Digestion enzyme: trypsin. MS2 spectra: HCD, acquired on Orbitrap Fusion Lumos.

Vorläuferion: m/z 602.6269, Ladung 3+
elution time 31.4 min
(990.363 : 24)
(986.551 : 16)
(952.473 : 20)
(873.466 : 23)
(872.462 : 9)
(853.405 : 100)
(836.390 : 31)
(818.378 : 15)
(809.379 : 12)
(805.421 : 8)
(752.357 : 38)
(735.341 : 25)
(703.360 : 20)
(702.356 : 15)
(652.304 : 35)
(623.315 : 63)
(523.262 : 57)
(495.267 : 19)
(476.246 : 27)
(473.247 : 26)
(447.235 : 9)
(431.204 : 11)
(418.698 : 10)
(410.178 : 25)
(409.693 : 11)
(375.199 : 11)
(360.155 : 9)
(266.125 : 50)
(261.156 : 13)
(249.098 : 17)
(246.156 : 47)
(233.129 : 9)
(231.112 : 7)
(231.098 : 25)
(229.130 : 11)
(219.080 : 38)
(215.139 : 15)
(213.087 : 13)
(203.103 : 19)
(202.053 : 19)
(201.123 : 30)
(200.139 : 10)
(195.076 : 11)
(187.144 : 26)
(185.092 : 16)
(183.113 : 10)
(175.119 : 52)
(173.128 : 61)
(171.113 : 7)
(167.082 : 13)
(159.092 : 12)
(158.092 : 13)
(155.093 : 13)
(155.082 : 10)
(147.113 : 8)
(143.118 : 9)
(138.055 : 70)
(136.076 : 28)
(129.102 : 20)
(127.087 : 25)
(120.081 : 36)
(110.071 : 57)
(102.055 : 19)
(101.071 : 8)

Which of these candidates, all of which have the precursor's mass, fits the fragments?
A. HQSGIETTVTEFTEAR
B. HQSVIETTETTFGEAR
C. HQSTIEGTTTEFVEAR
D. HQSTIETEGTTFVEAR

Chosen: A (HQSGIETTVTEFTEAR).

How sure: almost certain, 99%
Marked peaks: 101.071 [imm Q] | 102.055 [imm E] | 110.071 [imm H] | 120.081 [imm F] | 143.118 [internal GI-CO] | 158.092 [y1-NH3] | 171.113 [internal GI] | 173.128 [internal TV-CO] | 175.119 [y1] | 183.113 [internal TV-H2O] | 185.092 [internal TT-H2O] | 201.123 [internal TV] | 203.103 [internal TT] | 213.087 [internal ET-H2O] | 229.130 [y2-NH3] | 231.098 [internal ET] | 246.156 [y2] | 249.098 [b2-NH3] | 266.125 [b2] | 375.199 [y3] | 410.178 [b4] | 418.698 [b8-H2O 2+] | 476.246 [y4] | 495.267 [a5] | 523.262 [b5] | 623.315 [y5] | 652.304 [b6] | 735.341 [b7-H2O] | 752.357 [y6] | 836.390 [b8-H2O] | 853.405 [y7] | 952.473 [y8]